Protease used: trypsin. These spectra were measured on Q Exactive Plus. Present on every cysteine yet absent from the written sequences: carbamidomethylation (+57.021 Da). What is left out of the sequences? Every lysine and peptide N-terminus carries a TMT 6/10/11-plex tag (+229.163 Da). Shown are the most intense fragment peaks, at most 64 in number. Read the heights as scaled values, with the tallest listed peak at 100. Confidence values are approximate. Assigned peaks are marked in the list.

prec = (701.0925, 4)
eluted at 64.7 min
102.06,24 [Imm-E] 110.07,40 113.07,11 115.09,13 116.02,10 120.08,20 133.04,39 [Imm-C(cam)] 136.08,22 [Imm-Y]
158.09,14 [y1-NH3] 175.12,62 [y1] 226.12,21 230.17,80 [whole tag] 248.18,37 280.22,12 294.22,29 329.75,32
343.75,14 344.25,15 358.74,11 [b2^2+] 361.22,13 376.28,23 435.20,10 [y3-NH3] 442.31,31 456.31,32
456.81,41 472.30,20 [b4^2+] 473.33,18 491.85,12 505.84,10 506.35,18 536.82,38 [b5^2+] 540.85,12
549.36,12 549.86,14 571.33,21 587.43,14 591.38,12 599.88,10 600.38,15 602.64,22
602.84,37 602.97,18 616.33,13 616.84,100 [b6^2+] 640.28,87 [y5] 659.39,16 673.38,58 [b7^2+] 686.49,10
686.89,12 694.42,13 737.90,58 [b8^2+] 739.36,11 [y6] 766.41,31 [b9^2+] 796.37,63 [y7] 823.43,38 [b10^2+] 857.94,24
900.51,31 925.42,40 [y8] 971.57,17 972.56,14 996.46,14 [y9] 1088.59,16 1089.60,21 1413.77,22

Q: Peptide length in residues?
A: The peptide is 20 residues long.

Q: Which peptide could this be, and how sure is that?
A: EKLNECLEGNCAEGVGMNYR (confidence 0.85); or KELNECLEGNCAEGVGMNYR (confidence 0.15)
The peaks leave doubt about the order of one residue pair.